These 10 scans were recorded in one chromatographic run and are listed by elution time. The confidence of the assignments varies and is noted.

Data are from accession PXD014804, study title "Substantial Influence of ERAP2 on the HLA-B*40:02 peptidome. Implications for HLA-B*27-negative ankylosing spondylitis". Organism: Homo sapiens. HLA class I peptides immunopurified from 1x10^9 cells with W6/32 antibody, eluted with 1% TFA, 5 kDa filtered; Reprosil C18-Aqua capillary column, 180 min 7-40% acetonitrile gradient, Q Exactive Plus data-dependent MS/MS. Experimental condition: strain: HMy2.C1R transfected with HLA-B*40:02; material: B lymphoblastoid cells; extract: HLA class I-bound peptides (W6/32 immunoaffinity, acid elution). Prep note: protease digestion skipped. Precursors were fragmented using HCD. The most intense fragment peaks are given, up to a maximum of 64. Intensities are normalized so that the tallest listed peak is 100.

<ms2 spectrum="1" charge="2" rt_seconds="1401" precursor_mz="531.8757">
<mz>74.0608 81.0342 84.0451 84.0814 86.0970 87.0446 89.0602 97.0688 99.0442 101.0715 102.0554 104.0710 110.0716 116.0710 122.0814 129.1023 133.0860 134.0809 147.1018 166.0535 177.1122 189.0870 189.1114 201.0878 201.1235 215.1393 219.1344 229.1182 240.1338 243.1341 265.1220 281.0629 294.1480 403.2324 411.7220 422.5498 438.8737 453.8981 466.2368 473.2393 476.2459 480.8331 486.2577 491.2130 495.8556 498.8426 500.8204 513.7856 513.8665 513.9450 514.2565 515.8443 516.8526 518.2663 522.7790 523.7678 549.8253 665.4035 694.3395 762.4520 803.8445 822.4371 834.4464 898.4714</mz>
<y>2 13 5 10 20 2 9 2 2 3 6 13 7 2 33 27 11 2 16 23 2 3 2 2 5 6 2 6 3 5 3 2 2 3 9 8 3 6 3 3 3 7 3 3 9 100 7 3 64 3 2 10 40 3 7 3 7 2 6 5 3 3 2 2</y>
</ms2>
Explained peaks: none made
First choice: unidentified

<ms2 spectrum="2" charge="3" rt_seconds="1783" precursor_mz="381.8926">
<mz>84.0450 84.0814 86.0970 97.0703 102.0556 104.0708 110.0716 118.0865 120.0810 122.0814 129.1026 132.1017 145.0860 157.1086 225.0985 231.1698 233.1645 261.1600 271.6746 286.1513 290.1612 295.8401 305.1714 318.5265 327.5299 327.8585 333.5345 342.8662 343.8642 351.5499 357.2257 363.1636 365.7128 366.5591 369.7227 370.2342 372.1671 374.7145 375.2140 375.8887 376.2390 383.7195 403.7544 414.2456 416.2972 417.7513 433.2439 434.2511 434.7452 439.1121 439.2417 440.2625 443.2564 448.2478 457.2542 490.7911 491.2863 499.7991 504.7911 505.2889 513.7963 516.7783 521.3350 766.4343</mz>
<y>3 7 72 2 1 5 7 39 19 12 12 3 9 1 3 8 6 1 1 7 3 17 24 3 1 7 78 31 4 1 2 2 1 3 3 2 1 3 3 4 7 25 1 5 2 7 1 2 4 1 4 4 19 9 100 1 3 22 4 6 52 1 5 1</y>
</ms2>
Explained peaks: 457.25 b7²⁺; 86.10 imm(L/I); 513.80 b8²⁺; 118.09 y1; 383.72 b6²⁺; 120.08 imm(F); 448.25 b7-H2O²⁺; 231.17 y2; 84.08 imm(K-NH3); 286.15 b2; 110.07 imm(H); 233.16 internal FI-CO; 414.25 b3; 504.79 b8-H2O²⁺; 375.89 precursor-H2O³⁺; 374.71 b6-H2O²⁺; 225.10 internal SH; 84.05 imm(E-H2O); 261.16 internal FI; 365.71 y6²⁺; 372.17 internal SHF; 766.43 b6; 271.67 b4²⁺; 102.06 imm(E)
First choice: REKKSHFIV (99%)

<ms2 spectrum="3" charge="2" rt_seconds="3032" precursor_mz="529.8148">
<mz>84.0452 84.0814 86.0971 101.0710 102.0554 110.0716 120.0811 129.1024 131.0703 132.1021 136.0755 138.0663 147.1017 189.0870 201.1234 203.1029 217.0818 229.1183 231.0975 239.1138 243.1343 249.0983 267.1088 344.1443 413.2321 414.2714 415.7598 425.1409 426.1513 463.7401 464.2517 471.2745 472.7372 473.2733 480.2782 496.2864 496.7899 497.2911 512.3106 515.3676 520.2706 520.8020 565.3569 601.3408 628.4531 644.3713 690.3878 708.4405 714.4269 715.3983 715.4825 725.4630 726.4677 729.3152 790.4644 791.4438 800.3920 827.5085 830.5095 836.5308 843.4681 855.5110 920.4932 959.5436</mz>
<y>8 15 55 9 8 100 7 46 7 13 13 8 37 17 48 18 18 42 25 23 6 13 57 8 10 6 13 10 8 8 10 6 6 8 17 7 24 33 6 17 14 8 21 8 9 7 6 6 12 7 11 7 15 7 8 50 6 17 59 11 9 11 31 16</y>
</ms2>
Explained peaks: 830.51 y7; 86.10 imm(L/I); 201.12 a2; 229.12 b2; 480.28 y8²⁺; 515.37 y4; 959.54 y8; 84.08 imm(K-NH3); 132.10 y1; 415.76 y7²⁺; 715.48 y6; 628.45 y5; 520.80 precursor-H2O²⁺; 344.14 b3; 84.05 imm(E-H2O); 102.06 imm(E); 471.27 y8-H2O²⁺
First choice: VEDSIVRKL (99%)

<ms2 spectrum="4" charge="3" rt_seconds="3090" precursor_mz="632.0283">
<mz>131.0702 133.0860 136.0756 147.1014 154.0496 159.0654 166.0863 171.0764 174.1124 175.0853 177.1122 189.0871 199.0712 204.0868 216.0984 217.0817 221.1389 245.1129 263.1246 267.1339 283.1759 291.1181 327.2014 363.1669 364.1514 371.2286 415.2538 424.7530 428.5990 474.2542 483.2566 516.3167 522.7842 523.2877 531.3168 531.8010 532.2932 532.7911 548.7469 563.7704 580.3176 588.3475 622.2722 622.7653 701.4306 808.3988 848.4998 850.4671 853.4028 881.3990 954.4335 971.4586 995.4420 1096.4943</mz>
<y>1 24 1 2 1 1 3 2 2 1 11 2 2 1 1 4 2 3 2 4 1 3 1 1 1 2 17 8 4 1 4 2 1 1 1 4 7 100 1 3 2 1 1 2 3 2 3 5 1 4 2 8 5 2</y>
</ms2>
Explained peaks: none made
First choice: none found

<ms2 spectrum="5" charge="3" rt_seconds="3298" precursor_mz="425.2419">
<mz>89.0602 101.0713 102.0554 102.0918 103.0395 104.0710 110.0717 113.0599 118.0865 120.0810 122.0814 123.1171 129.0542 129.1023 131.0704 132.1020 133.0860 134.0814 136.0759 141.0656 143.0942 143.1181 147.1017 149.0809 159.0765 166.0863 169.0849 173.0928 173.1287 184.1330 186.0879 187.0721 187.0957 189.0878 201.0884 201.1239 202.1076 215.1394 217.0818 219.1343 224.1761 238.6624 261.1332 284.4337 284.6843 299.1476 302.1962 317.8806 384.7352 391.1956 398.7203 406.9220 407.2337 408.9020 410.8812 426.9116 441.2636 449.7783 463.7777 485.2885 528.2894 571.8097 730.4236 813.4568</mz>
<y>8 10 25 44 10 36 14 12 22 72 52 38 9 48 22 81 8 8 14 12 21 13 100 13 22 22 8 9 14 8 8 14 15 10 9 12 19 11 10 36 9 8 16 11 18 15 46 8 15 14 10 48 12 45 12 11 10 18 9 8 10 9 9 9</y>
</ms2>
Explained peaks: 132.10 y1; 219.13 y2; 102.06 imm(E); 407.23 b7²⁺; 201.12 y2-H2O; 101.07 imm(Q); 398.72 b7-NH3²⁺; 528.29 b9²⁺; 813.46 b7; 571.81 b10²⁺; 463.78 b8²⁺
First choice: REKITGQLESL (75%) / other (25%)

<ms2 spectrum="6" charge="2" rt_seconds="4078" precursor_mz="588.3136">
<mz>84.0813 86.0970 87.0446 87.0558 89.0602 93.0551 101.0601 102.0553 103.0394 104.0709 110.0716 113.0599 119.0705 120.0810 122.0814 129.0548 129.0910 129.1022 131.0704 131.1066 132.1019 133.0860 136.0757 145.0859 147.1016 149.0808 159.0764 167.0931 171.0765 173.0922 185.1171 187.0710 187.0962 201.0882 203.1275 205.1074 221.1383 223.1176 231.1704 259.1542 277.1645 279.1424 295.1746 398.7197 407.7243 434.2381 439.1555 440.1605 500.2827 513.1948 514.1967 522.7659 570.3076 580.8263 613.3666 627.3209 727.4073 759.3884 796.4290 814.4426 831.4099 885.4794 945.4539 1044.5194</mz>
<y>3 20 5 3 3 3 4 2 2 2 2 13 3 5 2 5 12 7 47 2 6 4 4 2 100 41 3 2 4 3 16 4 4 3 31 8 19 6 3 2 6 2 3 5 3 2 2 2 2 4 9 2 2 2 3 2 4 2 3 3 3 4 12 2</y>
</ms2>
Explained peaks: 86.10 imm(L/I); 945.45 b10; 132.10 y1; 120.08 imm(F); 187.07 b2; 831.41 b9; 159.08 a2; 87.06 imm(N); 231.17 y2; 522.77 b11²⁺; 627.32 b7; 102.06 imm(E); 1044.52 b11
First choice: GEAARAAGFNVL (75%) / other (25%)

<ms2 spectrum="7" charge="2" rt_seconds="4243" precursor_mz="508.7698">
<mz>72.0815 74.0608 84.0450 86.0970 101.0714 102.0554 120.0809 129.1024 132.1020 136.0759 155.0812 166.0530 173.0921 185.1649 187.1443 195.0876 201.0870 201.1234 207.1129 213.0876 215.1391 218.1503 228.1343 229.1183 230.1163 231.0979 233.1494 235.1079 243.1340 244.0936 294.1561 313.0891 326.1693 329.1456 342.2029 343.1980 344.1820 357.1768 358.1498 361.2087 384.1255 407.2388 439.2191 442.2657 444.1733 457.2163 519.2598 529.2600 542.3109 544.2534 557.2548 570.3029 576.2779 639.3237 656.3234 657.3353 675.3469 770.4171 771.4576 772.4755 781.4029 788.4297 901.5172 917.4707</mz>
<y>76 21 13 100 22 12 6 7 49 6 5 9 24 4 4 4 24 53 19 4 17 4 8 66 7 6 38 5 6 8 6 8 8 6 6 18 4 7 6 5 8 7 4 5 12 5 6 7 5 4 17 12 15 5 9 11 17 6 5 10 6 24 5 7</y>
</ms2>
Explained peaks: 86.10 imm(L/I); 72.08 imm(V); 229.12 b2; 201.12 a2; 132.10 y1; 788.43 y7; 675.35 y6; 215.14 internal EI-CO; 576.28 y5; 84.05 imm(E-H2O); 102.06 imm(E); 657.34 y6-H2O; 407.24 internal IVGH; 917.47 y8; 136.08 imm(Y); 770.42 y7-H2O; 342.20 b3; 294.16 internal VGH; 358.15 internal GHY; 243.13 internal EI; 519.26 y4; 457.22 internal VGHY; 195.09 internal GH
First choice: VEIVGHYSL (80%) / VELVGHYSL (10%)

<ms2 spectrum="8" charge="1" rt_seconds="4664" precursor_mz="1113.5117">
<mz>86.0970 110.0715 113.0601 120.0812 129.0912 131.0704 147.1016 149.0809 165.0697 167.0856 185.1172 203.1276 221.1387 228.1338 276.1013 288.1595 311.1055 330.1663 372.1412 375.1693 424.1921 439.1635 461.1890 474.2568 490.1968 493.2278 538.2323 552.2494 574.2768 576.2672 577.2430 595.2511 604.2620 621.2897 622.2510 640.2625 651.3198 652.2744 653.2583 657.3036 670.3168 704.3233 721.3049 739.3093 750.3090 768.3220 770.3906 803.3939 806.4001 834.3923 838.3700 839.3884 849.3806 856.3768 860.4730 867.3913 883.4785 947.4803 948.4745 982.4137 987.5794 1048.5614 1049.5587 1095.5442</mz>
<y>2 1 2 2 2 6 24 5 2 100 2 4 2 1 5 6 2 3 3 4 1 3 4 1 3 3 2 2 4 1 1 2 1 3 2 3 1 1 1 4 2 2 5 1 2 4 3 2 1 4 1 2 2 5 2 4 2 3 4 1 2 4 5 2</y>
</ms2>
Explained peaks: 867.39 b7; 768.32 b6; 493.23 b4; 640.26 b5; 621.29 y5; 330.17 b3; 803.39 b7-CH4SO; 704.32 b6-CH4SO; 86.10 imm(L/I); 622.25 b5-H2O; 750.31 b6-H2O; 849.38 b7-H2O; 982.41 b8; 604.26 y5-NH3; 474.26 y4; 576.27 b5-CH4SO
First choice: SELYM(+15.99)QVDL (90%)

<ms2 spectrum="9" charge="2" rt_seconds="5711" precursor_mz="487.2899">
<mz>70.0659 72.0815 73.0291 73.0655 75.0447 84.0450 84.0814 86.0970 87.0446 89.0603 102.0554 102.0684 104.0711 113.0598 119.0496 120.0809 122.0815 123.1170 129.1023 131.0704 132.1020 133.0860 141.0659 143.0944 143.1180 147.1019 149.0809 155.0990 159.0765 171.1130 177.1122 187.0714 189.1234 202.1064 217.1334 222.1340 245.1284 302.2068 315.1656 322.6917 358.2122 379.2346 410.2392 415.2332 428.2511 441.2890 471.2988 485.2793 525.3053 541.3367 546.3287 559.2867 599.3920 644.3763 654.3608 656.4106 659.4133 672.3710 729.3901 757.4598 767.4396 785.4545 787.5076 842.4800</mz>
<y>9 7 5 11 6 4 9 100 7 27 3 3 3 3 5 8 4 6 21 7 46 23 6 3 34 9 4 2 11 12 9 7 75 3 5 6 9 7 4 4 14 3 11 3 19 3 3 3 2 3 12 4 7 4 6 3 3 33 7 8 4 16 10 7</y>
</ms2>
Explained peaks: 86.10 imm(L/I); 189.12 y2; 132.10 y1; 672.37 b6; 428.25 b4; 785.45 b7; 358.21 internal LPF; 546.33 y5; 171.11 y2-H2O; 410.24 b4-H2O; 159.08 a2; 787.51 y7; 70.07 imm(P); 245.13 internal PF; 84.08 imm(K-NH3); 120.08 imm(F); 757.46 a7; 187.07 b2; 842.48 b8; 302.21 y3; 654.36 b6-H2O; 217.13 internal PF-CO; 84.05 imm(E-H2O); 315.17 b3; 644.38 a6; 767.44 b7-H2O; 415.23 internal PFLG; 471.30 internal LPFL; 102.06 imm(E); 659.41 y6; 525.31 b5
First choice: GEKLPFLGL (99%)

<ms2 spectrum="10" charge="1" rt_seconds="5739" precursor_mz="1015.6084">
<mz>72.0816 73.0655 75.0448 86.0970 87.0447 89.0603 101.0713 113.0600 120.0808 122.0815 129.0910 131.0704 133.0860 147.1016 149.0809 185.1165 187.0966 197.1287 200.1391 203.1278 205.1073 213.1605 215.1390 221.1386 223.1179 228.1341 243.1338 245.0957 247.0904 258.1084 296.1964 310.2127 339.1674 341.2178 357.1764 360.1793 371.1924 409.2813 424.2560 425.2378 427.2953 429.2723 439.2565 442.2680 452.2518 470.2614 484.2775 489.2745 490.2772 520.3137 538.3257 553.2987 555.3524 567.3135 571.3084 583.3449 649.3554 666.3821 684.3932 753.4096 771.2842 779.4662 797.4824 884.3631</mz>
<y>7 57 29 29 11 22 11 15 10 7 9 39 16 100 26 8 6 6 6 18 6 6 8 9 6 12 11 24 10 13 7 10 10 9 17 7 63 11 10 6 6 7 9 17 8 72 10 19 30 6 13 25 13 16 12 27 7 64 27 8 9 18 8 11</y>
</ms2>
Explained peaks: 470.26 b4; 666.38 b6-H2O; 371.19 b3; 86.10 imm(L/I); 583.34 b5; 684.39 b6; 779.47 b7-H2O; 357.18 internal EQV; 442.27 a4; 555.35 a5; 243.13 b2; 101.07 imm(Q); 339.17 internal EQV-H2O; 341.22 internal QVI; 797.48 b7; 452.25 b4-H2O; 215.14 a2; 72.08 imm(V)
First choice: IEQVITLSL (95%)